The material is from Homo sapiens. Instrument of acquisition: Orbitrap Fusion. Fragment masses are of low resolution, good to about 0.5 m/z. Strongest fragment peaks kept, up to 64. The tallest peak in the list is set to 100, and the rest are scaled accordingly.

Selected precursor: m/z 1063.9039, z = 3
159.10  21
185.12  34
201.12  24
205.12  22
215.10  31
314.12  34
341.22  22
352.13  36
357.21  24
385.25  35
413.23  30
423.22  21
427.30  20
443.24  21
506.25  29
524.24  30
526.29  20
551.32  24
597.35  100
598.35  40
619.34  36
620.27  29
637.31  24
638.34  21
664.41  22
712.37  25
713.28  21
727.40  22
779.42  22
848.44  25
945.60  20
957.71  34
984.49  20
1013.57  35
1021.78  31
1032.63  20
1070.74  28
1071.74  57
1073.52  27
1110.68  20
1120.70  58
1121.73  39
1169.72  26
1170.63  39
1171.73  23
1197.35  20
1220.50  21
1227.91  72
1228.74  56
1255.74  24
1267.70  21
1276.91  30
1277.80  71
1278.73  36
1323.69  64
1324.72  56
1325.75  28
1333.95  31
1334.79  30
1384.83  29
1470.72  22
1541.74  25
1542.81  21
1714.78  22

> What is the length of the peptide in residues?
Peptide length = 29 residues.

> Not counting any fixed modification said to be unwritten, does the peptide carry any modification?
Yes; a heavy SILAC label on K22, a heavy SILAC label on K23 and a heavy SILAC label on K29.

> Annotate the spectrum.
y3 (385.25) | y5 (597.35) | y6 (712.37) | y7 (848.44) | y8 (984.49) | y11 (1323.69) | y12 (1470.72) | y13 (1541.74) | y17^2 (957.71) | y18^2 (1021.78) | y20^2 (1120.70) | y21^2 (1170.63) | y22^2 (1227.91) | y24^2 (1333.95) | b2 (205.12) | b3 (352.13) | b4 (423.22) | b5 (524.24) | b6 (637.31) | b5-18 (506.25) | b6-18 (619.34) | y5 M+1 (598.35) | y11 M+1 (1324.72) | y13 M+1 (1542.81)

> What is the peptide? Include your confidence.
GFFATLVDVVVQSLGDAFPELK(+8)K(+8)DPDMVK(+8), probability 99%

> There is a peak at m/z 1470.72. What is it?
m/z 1470.72 represents y12, namely the last 12 residues (FPELKKDPDMVK), charge 1+.

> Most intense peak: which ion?
What appears at m/z 597.35 is y5, namely the last 5 residues (PDMVK), charge 1+.

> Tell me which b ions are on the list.
b2, b3, b4, b5 and b6.

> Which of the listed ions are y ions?
y3, y5, y6, y7, y8, y11, y12, y13, y17, y18, y20, y21, y22 and y24.